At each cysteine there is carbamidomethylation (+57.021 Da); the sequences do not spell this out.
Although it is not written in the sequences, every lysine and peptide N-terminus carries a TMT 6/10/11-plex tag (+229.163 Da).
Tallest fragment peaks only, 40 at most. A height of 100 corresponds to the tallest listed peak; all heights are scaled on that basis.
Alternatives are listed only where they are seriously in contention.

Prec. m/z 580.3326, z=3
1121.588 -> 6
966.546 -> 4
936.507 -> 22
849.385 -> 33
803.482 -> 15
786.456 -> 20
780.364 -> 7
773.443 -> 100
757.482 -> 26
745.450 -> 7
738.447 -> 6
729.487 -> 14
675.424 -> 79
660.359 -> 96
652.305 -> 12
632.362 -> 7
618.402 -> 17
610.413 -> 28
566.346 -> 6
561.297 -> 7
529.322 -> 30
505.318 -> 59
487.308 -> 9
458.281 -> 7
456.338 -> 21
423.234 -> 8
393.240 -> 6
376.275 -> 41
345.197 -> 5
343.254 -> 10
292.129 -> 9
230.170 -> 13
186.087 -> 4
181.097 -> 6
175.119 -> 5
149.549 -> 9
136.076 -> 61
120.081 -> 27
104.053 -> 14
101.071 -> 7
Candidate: DIAMLYQGLEK
Confidence in the match: very strong, 99%
PTMs: only the fixed ones; Theoretical neutral mass: 1737.9741 Da; Error: +1.1 ppm; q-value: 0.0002; Source protein: Glutamine-rich protein 2 (QRICH2, Q9H0J4); Position in protein: 1294-1304; Organism: Homo sapiens; Observed mass: 1737.976 Da; Residues whose order the peaks leave open: none
Labelled peaks:
imm. Q	101.071
imm. M	104.053
imm. Y	136.076
internal-QG	186.087
whole tag	230.170
internal-YQ	292.129
b1	345.197
y1	376.275
y5-H2O++	393.240
b2	458.281
y2-H2O	487.308
y2	505.318
b3	529.322
y3	618.402
a4	632.362
b4	660.359
y4	675.424
a5	745.450
b5	773.443
y5-NH3	786.456
y5	803.482
b6	936.507
y6	966.546
b8	1121.588

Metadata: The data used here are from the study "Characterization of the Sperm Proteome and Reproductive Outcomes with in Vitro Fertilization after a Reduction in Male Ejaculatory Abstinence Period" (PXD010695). Derived from Homo sapiens. Peptides were generated by digestion with trypsin. Which instrument and fragmentation? Orbitrap Fusion and HCD.